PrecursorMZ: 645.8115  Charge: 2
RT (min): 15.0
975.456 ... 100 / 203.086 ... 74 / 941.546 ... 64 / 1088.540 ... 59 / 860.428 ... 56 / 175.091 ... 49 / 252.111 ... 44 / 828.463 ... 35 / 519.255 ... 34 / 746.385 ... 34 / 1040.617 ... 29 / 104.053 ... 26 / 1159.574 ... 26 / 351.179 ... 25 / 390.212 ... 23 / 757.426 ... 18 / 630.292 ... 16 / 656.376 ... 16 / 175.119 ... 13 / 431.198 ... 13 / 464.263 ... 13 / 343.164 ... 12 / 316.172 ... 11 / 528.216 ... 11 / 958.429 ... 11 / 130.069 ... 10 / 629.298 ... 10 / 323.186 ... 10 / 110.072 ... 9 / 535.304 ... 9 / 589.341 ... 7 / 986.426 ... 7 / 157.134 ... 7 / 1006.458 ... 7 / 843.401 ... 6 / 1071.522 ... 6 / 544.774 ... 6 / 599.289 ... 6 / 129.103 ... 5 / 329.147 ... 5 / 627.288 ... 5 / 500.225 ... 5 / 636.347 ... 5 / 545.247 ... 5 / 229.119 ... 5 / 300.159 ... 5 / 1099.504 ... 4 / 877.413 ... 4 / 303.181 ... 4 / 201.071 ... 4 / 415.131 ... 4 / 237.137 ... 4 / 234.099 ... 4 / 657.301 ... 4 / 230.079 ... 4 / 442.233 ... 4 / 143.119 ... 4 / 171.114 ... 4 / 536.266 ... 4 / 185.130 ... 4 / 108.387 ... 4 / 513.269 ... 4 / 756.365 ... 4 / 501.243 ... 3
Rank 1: MALDNVQESQR
P(correct): 0.99
Alternative assignments: -
Molecular formula: C51H87N17O20S | Error: +3.9 ppm | Share of listed intensity explained: 64% | Backbone bonds with an ion: 9 of 10 | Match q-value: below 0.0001 | Order taken from the database: V6-Q7
Labelled peaks: {"175.119": "y1+", "303.181": "y2+", "390.212": "y3+", "519.255": "y4+", "746.385": "y6+", "860.428": "y7+", "975.456": "y8+", "1088.540": "y9+", "544.774": "y9++", "1159.574": "y10+", "203.086": "b2+", "316.172": "b3+", "431.198": "b4+", "545.247": "b5+", "501.243": "y4-H2O+", "629.298": "y5-H2O+", "630.292": "y5-NH3+", "843.401": "y7-NH3+", "958.429": "y8-NH3+", "1071.522": "y9-NH3+", "536.266": "y9-NH3++", "528.216": "b5-NH3+", "627.288": "b6-NH3+", "175.091": "a2+", "157.134": "int AL-CO", "185.130": "int AL", "229.119": "int LD", "230.079": "int DN", "300.159": "int ALD", "329.147": "int DNV", "343.164": "int LDN", "442.233": "int LDNV", "104.053": "imm M"}
Likely co-fragmented peptide: GGHVLATPAEAIR, 2+, precursor 646.36. Ions: b3+ 252.111, b4+ 351.179, b5+ 464.263, b6+ 535.304, b7+ 636.347, y6+ 656.376, y7+ 757.426, y8+ 828.463, y9+ 941.546, y10+ 1040.617

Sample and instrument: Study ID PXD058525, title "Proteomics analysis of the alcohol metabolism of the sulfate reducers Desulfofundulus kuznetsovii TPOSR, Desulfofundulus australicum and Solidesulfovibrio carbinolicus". Proteins were cut into peptides with trypsin. The fragmentation method was HCD, and the measurements were made on Orbitrap Exploris 480.